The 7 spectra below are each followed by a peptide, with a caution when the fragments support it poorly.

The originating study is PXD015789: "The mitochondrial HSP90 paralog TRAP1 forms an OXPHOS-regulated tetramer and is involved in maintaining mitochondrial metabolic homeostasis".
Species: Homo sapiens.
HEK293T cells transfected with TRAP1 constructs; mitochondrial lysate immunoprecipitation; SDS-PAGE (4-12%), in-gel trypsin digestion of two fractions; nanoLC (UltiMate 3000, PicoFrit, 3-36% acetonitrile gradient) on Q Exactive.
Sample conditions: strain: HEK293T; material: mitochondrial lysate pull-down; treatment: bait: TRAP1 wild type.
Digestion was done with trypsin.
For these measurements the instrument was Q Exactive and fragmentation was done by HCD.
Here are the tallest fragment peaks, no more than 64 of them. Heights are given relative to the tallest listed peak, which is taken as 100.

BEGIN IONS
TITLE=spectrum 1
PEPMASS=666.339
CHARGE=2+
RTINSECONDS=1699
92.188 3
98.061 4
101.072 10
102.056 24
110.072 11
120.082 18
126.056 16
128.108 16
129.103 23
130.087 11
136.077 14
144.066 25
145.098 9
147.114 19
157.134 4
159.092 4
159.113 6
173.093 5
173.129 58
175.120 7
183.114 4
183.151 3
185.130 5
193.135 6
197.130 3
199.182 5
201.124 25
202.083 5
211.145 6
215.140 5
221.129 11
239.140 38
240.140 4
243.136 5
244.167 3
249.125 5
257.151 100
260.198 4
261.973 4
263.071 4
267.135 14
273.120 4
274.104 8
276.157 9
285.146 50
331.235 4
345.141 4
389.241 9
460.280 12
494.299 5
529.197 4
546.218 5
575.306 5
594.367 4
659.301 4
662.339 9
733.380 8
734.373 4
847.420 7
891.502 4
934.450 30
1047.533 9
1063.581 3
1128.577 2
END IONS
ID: [+42.0106]-ELISNASDALEK
Probability correct: 75%
What each peak is:
- y1, 147.114
- y2, 276.157
- y3, 389.241
- y4, 460.280
- y5, 575.306
- y6, 662.339
- y7, 733.380
- y8, 847.420
- y9, 934.450
- y10, 1047.533
- b2, 285.146
- y1-18, 129.103
- y1-17, 130.087
- b2-18, 267.135
- a1, 144.066
- a2, 257.151
- internal AL-28, 157.134
- internal IS-28, 173.129
- internal IS-18, 183.114
- internal AL, 185.130
- internal IS, 201.124
- internal SN, 202.083
- internal LE-28, 215.140
- internal LE, 243.136
- internal SNA, 273.120
- internal ASD, 274.104
- internal ASDA, 345.141
- immonium E, 102.056

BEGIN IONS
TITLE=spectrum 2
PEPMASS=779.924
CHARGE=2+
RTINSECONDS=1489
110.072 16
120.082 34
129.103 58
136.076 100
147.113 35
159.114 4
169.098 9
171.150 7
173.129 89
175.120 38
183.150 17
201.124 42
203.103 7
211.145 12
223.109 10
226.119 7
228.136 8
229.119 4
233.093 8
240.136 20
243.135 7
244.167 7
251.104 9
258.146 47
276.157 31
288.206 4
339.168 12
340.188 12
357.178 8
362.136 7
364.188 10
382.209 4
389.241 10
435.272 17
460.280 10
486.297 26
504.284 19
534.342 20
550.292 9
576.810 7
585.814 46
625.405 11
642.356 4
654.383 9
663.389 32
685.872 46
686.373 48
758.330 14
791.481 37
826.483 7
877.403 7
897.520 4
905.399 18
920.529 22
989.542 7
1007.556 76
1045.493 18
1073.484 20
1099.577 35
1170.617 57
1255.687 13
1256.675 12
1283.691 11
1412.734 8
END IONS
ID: IRELISNASDALEK
Probability correct: 95%
Modified residues: none
From protein: Heat shock protein 75 kDa, mitochondrial (TRAP1, Q12931)
Species: Homo sapiens
What each peak is:
- y1, 147.113
- y2, 276.157
- y3, 389.241
- y4, 460.280
- b5, 625.405
- b7, 826.483
- b8, 897.520
- b10, 1099.577
- b10^2, 550.292
- b11, 1170.617
- b11^2, 585.814
- b12, 1283.691
- b12^2, 642.356
- b13, 1412.734
- y1-18, 129.103
- y2-18, 258.146
- b3-17, 382.209
- b11-18^2, 576.810

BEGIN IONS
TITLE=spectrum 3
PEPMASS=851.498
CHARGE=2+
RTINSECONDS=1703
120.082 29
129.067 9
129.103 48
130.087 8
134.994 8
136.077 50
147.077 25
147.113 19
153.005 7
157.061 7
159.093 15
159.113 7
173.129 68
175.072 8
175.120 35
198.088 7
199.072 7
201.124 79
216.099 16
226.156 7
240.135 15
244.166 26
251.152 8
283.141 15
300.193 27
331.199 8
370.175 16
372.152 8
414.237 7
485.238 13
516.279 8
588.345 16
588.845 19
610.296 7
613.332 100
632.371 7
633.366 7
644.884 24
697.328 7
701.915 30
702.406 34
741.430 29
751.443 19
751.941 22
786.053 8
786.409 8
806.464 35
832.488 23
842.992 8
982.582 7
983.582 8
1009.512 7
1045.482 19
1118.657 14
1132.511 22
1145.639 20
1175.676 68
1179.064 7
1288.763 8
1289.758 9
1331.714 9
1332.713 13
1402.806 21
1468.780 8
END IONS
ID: SLVNLGGSK[+14.0157]SISISVAR
Probability correct: 85%
Modified residues: methylation on K9
From protein: Keratin, type II cytoskeletal 1 (KRT1, P04264)
Species: Homo sapiens
What each peak is:
- y1, 175.120
- y6, 632.371
- y8, 832.488
- y11, 1118.657
- y12, 1175.676
- y12^2, 588.345
- y13, 1288.763
- y13^2, 644.884
- y14, 1402.806
- y14^2, 701.915
- y15^2, 751.443
- b2, 201.124
- b3, 300.193
- b4, 414.237
- a2, 173.129
- prec-17^2, 842.992
- y12^2 isotope, 588.845
- y15^2 isotope, 751.941
- y13 isotope, 1289.758

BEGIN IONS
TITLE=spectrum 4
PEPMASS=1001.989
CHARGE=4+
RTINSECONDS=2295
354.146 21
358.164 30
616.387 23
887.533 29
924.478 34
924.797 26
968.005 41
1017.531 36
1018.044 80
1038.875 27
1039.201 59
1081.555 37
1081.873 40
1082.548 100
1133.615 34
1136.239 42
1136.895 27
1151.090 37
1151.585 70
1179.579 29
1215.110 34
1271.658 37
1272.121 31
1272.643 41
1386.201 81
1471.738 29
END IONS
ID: DIENQYETQITQIEHEVSSSGQEVQSSAK[+14.0157]EVTQLR
Probability correct: 30%
Also possible: DIENQYETQITQIEHEVSSSGQEVQSSAKE[+14.0157]VTQLR (5%)
Positional isomers that this scan does not fully resolve.
What each peak is, assuming the first:
- y5, 616.387
- y7, 887.533
- y17^2, 924.478
- y18^2, 968.005
- y19^2, 1017.531
- y22^2, 1215.110
- y23^2, 1271.658
- y25^2, 1386.201
- y29^3, 1081.555
- b3, 358.164

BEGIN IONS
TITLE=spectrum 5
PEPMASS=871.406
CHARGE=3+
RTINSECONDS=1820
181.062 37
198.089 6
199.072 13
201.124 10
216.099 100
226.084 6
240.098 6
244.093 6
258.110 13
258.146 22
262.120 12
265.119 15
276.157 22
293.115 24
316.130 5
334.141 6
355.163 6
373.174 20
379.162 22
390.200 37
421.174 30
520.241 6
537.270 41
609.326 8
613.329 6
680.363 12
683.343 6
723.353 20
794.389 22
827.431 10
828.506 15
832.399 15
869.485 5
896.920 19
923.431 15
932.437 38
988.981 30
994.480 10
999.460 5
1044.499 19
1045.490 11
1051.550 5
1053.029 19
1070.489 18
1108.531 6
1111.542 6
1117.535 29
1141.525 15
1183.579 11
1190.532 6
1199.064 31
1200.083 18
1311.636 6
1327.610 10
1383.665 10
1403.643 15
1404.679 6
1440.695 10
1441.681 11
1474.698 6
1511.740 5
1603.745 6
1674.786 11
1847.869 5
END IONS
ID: SQYEQLAEQNRK[+27.9949]DAEAWFNEK
Probability correct: 90%
Modified residues: formylation on K12
From protein: Keratin, type I cytoskeletal 10 (KRT10, P13645)
Species: Homo sapiens
What each peak is:
- y2, 276.157
- y3, 390.200
- y4, 537.270
- y5, 723.353
- y6, 794.389
- y7, 923.431
- y13^2, 832.399
- y14^2, 896.920
- y15^2, 932.437
- y16^2, 988.981
- y18^2, 1117.535
- y19^2, 1199.064
- b2, 216.099
- b3, 379.162
- y2-18, 258.146
- y3-17, 373.174
- y4-17, 520.241
- y17-17^2, 1044.499
- y18-18^2, 1108.531
- b2-18, 198.089
- b2-17, 199.072
- internal NE-18, 226.084
- internal EQ-18, 240.098
- internal NE, 244.093
- internal EQ, 258.110
- internal FN, 262.120
- internal YE-28, 265.119
- internal YE, 293.115
- internal QYE, 421.174

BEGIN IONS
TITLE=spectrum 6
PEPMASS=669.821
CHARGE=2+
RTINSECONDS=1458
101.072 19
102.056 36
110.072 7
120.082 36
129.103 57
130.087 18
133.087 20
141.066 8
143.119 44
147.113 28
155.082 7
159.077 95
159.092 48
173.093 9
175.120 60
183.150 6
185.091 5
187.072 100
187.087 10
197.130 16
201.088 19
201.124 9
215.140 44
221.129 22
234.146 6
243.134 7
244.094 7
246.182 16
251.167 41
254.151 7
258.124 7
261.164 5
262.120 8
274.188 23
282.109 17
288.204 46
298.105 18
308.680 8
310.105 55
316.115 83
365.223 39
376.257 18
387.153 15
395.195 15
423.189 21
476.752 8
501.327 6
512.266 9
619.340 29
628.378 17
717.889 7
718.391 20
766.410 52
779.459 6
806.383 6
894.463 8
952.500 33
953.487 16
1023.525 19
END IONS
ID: DAEAWFNEK[+14.0157]SK
Probability correct: 90%
Modified residues: methylation on K9
From protein: Keratin, type I cytoskeletal 10 (KRT10, P13645)
Species: Homo sapiens
What each peak is:
- y1, 147.113
- y2, 234.146
- y3, 376.257
- y5, 619.340
- y6, 766.410
- y7, 952.500
- y7^2, 476.752
- y8, 1023.525
- y8^2, 512.266
- b2, 187.072
- b3, 316.115
- b4, 387.153
- y1-18, 129.103
- y1-17, 130.087
- b3-18, 298.105
- a2, 159.077
- internal AE-28, 173.093
- internal AE, 201.088
- internal NE, 244.094
- internal AW, 258.124
- internal FN, 262.120
- immonium E, 102.056
- immonium F, 120.082
- immonium W, 159.092

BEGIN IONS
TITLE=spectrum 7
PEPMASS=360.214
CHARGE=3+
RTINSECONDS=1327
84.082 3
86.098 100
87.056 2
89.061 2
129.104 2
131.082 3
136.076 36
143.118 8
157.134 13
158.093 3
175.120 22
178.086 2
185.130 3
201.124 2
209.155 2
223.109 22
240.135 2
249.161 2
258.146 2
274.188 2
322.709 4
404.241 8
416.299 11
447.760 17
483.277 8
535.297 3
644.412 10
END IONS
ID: LASYLDK[+14.0157]VR
Probability correct: 85%
Modified residues: methylation on K7
What each peak is:
- y1, 175.120
- y2, 274.188
- y3, 416.299
- y5, 644.412
- y5^2, 322.709
- y6^2, 404.241
- y7^2, 447.760
- y8^2, 483.277
- b2, 185.130
- y1-17, 158.093
- a2, 157.134
- internal DK[+14.0157], 258.146
- immonium L/I, 86.098
- immonium Y, 136.076